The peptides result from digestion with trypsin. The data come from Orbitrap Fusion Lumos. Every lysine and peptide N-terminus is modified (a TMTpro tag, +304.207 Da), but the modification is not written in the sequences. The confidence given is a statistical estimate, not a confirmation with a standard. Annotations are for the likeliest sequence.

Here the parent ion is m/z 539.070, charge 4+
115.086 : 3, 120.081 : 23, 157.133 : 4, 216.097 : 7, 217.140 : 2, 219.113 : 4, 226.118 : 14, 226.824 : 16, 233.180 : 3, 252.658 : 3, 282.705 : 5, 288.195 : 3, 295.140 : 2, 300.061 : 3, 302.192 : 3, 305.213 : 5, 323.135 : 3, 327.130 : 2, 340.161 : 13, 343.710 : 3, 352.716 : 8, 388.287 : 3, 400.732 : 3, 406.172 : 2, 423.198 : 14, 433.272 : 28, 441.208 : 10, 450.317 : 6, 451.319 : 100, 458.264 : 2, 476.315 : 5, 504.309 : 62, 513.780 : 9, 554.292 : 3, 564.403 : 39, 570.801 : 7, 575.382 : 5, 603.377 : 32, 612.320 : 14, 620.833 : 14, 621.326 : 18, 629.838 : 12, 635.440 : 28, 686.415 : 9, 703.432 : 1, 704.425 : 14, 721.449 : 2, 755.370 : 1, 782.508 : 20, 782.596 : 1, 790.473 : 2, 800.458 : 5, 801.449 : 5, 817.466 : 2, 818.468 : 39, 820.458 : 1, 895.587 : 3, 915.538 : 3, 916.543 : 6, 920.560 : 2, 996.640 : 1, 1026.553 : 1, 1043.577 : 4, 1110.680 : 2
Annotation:
| m/z | ion |
|---|---|
| 451.319 | y1 |
| 564.403 | y2 |
| 282.705 | y2^2 |
| 635.440 | y3 |
| 782.508 | y4 |
| 895.587 | y5 |
| 996.640 | y6 |
| 1110.680 | y7 |
| 433.272 | b1 |
| 504.309 | b2 |
| 603.377 | b3 |
| 704.425 | b4 |
| 818.468 | b5 |
| 1043.577 | b7 |
| 686.415 | b4-H2O |
| 800.458 | b5-H2O |
| 801.449 | b5-NH3 |
| 1026.553 | b7-NH3 |
| 476.315 | a2 |
| 575.382 | a3 |
| 790.473 | a5 |
| 216.097 | int. TN |
| 219.113 | int. FA |
| 226.118 | int. PQ |
| 340.161 | int. NPQ |
| 441.208 | int. TNPQ |
| 554.292 | int. PQNTL |
| 120.081 | imm. F |
| 305.213 | intact tag |
Candidate peptides:
- QAVTNPQNTLFAIK [99%]
Molecular formula: C85[13C]14H163N21[15N]4O27
Matched intensity: 73%
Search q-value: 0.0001
Order not shown by the fragments: P6-Q7